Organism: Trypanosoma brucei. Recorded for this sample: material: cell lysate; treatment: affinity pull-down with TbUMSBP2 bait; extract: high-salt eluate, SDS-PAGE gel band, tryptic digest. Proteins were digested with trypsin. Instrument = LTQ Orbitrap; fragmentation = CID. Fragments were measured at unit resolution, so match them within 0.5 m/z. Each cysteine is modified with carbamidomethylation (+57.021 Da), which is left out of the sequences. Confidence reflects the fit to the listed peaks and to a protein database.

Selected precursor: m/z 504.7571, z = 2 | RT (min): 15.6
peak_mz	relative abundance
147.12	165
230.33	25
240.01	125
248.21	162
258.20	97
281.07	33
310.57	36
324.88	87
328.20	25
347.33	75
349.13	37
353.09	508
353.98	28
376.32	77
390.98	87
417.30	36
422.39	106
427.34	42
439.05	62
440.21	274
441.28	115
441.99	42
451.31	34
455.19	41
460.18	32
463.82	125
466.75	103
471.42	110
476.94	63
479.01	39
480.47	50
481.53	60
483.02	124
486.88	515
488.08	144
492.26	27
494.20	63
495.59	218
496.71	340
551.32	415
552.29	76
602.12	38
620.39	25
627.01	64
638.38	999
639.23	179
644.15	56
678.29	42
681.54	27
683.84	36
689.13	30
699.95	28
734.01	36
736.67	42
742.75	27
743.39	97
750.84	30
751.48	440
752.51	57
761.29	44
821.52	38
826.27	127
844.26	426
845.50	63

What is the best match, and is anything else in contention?
EQISGM[Oxidation]VTK
ID confidence: 99%

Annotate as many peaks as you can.
m/z 147.12: y1+
m/z 240.01: b2-H2O+
m/z 248.21: y2+
m/z 258.20: b2+
m/z 347.33: y3+
m/z 440.21: b4-H2O+
m/z 496.71: precursor-NH3++
m/z 551.32: y5+
m/z 552.29: y5+ iso1
m/z 620.39: y6-H2O+
m/z 638.38: y6+
m/z 639.23: y6+ iso1
m/z 743.39: b7-H2O+
m/z 751.48: y7+
m/z 752.51: y7+ iso1

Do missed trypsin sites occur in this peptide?
No missed cleavages.

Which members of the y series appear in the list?
y1, y2, y3, y5, y6 and y7.

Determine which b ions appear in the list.
b2.